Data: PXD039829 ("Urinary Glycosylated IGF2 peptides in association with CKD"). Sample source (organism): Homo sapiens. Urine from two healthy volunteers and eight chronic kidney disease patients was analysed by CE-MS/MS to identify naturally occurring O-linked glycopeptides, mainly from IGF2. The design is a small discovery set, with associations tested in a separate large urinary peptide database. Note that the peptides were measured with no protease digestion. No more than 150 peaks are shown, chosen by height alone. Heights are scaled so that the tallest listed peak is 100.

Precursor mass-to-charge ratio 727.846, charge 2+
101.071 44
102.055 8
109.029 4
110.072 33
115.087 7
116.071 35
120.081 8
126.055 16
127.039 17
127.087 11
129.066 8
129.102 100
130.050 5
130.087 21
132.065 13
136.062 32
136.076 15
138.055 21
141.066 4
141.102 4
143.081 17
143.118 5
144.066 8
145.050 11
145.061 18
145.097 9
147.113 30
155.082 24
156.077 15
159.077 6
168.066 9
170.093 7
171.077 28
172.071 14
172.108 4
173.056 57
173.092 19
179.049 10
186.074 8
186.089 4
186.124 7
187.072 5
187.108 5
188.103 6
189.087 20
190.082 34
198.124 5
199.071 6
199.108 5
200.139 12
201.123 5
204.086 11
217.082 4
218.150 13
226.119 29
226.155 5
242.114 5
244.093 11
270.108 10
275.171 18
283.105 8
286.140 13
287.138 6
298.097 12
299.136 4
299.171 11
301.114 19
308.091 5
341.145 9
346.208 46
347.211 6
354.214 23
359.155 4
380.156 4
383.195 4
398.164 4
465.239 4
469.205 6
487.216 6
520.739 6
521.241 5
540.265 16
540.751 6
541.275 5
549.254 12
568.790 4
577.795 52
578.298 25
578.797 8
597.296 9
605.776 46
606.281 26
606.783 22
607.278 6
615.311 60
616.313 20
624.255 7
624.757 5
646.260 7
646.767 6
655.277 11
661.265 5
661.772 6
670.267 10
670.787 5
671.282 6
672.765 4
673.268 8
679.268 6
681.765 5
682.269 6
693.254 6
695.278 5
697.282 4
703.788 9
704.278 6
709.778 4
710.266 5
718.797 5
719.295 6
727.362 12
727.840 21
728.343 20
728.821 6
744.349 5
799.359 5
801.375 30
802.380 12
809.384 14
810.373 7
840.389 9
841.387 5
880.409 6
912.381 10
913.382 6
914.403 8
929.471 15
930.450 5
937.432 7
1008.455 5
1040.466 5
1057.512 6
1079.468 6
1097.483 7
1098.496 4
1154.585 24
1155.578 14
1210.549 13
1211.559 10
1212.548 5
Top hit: DGQPGAKGEPGDAGAK
Match confidence: 99%
Modified residues: none
Theoretical neutral mass: 1453.6797 Da
Matched intensity: 44%
Cleavages seen: 12 of 15
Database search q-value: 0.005
Species: Homo sapiens
Precursor neutral mass: 1453.677 Da
Stretches of unproven order: D1-G2, G5-A6, G11-D12
Ion assignments: {"147.113": "y1", "218.150": "y2", "275.171": "y3", "346.208": "y4", "615.311": "y7", "744.349": "y8", "801.375": "y9", "929.471": "y10", "465.239": "y10 2+", "1154.585": "y13", "577.795": "y13 2+", "173.056": "b2", "301.114": "b3", "398.164": "b4", "840.389": "b9", "937.432": "b10", "129.102": "y1-H2O", "130.087": "y1-NH3", "200.139": "y2-H2O", "201.123": "y2-NH3", "597.296": "y7-H2O", "568.790": "y13-H2O 2+", "283.105": "b3-H2O", "380.156": "b4-H2O", "145.061": "a2", "727.840": "parent 2+", "226.119": "internal-PGA", "244.093": "internal-GDA", "270.108": "internal-PGD", "341.145": "internal-GEPG", "354.214": "internal-PGAK", "469.205": "internal-PGDAGA", "101.071": "Q immonium", "102.055": "E immonium", "347.211": "y4 iso1", "578.298": "y13 2+ iso1", "578.797": "y13 2+ iso2", "616.313": "y7 iso1", "728.343": "parent 2+ iso1", "802.380": "y9 iso1", "841.387": "b9 iso1", "1155.578": "y13 iso1"}